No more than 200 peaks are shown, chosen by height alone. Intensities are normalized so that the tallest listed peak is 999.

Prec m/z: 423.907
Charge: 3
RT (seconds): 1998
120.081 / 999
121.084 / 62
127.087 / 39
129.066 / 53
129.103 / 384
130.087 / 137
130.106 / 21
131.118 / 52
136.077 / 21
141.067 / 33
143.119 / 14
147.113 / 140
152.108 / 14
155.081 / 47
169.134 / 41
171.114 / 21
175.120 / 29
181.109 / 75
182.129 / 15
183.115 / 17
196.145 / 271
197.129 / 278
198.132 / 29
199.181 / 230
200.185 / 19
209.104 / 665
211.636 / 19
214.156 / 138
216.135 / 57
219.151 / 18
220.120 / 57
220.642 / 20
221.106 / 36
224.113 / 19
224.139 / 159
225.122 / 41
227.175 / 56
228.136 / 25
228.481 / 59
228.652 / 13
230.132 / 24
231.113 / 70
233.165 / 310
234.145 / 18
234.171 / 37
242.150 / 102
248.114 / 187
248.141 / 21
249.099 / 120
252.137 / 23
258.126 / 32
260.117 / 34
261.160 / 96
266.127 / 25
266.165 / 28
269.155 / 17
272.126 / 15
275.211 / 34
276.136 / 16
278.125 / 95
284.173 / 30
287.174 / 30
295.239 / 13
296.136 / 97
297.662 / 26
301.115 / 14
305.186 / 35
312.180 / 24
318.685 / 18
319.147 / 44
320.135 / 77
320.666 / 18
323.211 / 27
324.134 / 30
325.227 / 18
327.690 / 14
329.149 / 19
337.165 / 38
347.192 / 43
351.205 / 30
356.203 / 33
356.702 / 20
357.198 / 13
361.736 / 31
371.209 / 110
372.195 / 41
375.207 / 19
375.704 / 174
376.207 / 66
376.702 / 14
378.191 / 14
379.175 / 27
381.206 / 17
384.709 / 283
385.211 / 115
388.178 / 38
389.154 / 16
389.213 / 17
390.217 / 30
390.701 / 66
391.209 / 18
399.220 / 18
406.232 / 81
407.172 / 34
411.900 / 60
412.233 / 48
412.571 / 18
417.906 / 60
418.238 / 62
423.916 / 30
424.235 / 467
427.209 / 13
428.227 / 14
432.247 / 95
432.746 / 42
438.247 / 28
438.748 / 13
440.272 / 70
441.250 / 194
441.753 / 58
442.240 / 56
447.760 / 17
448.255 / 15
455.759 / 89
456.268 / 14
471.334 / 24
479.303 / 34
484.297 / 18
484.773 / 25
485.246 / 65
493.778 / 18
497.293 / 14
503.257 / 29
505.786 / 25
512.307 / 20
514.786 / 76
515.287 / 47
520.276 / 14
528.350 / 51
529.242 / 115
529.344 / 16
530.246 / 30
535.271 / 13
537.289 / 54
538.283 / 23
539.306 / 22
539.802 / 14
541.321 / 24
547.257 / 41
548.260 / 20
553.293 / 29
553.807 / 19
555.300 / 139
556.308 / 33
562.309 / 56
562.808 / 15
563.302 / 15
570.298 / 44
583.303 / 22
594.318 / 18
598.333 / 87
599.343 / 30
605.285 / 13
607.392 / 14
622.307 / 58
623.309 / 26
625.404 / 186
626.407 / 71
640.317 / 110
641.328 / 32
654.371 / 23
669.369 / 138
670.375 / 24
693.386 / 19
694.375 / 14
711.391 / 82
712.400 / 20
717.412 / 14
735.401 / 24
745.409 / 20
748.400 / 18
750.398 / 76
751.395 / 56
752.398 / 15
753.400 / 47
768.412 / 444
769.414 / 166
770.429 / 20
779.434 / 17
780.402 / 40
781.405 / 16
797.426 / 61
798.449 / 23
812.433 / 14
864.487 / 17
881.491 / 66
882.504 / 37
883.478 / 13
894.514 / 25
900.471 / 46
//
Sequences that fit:
#1 QLFLGGVDRHK | 99%
Modified residues: none
Elemental formula: C57H92N18O15
Calculated mass: 1268.6990 Da
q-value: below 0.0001
Protein's organism: Homo sapiens
Observed mass: 1268.699 Da
Explained peaks: [(147.113, "y1"), (284.173, "y2"), (440.272, "y3"), (220.642, "y3 2+"), (555.300, "y4"), (654.371, "y5"), (327.690, "y5 2+"), (711.391, "y6"), (356.203, "y6 2+"), (768.412, "y7"), (384.709, "y7 2+"), (881.491, "y8"), (441.250, "y8 2+"), (514.786, "y9 2+"), (242.150, "b2"), (493.778, "b9 2+"), (562.309, "b10 2+"), (129.103, "y1-H2O"), (130.087, "y1-NH3"), (537.289, "y4-H2O"), (318.685, "y5-H2O 2+"), (693.386, "y6-H2O"), (347.192, "y6-H2O 2+"), (750.398, "y7-H2O"), (375.704, "y7-H2O 2+"), (432.247, "y8-H2O 2+"), (505.786, "y9-H2O 2+"), (224.139, "b2-H2O"), (225.122, "b2-NH3"), (371.209, "b3-H2O"), (372.195, "b3-NH3"), (484.297, "b4-H2O"), (598.333, "b6-H2O"), (812.433, "b8-H2O"), (484.773, "b9-H2O 2+"), (214.156, "a2"), (417.906, "precursor-H2O 3+"), (143.119, "int(LG-CO)"), (171.114, "int(LG)"), (228.136, "int(LGG)"), (233.165, "int(LF-CO)"), (261.160, "int(LF)"), (272.126, "int(GVD)"), (329.149, "int(GGVD)"), (428.227, "int(GVDR)"), (120.081, "F immonium"), (121.084, "F immonium isotope"), (130.106, "y1-H2O isotope"), (234.171, "int(LF-CO) isotope"), (356.702, "y6 2+ isotope"), (376.207, "y7-H2O 2+ isotope"), (385.211, "y7 2+ isotope"), (418.238, "precursor-H2O 3+ isotope"), (432.746, "y8-H2O 2+ isotope"), (441.753, "y8 2+ isotope"), (515.287, "y9 2+ isotope"), (556.308, "y4 isotope"), (562.808, "b10 2+ isotope"), (712.400, "y6 isotope"), (751.395, "y7-H2O isotope"), (752.398, "y7-H2O 2nd isotope"), (769.414, "y7 isotope")]

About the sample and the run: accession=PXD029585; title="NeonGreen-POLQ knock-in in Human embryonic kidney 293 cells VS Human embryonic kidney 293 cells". Sample origin: Homo sapiens. Recorded for this sample: strain: HEK-293T; material: nuclear extract; extract: mNeonGreen-Trap immunoprecipitation. The peptides come from proteins digested with trypsin. The spectra come from Orbitrap Exploris 480, and fragmentation was by HCD.